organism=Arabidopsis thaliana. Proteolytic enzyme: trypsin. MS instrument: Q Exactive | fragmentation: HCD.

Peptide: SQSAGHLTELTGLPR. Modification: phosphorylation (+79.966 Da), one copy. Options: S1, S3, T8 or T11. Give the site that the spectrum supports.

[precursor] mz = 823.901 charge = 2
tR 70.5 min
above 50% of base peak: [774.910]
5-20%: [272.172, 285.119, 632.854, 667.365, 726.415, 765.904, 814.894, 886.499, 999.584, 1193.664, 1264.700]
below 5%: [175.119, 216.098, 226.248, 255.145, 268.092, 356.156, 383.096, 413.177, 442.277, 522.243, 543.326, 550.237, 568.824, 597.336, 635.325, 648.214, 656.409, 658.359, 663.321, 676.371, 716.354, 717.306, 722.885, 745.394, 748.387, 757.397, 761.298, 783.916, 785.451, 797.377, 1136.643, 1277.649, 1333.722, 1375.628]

S3 fits b2 at 216.098 and y13^2 at 716.354; the alternative, S1, fails to. Looking at y8 at 886.499, y9 at 999.584 and y12 at 1264.700, the match is with S3, not with T8. On the basis of y8 at 886.499, y9 at 999.584 and y12 at 1264.700, the site that fits is S3, not T11. The peptide is SQS[Phospho]AGHLTELTGLPR; the site is S3.

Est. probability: 0.99
Assignments:
175.119,y1
272.172,y2
442.277,y4
543.326,y5
656.409,y6
785.451,y7
886.499,y8
999.584,y9
1136.643,y10
568.824,y10^2
1193.664,y11
597.336,y11^2
1264.700,y12
632.854,y12^2
716.354,y13^2
216.098,b2
383.096,b3
648.214,b6
761.298,b7
1375.628,b13
255.145,y2-NH3
1333.722,y13-H3PO4
667.365,y13-H3PO4^2
285.119,b3-H3PO4
356.156,b4-H3PO4
413.177,b5-H3PO4
550.237,b6-H3PO4
663.321,b7-H3PO4
1277.649,b13-H3PO4
774.910,precursor-H3PO4^2
814.894,precursor-H2O^2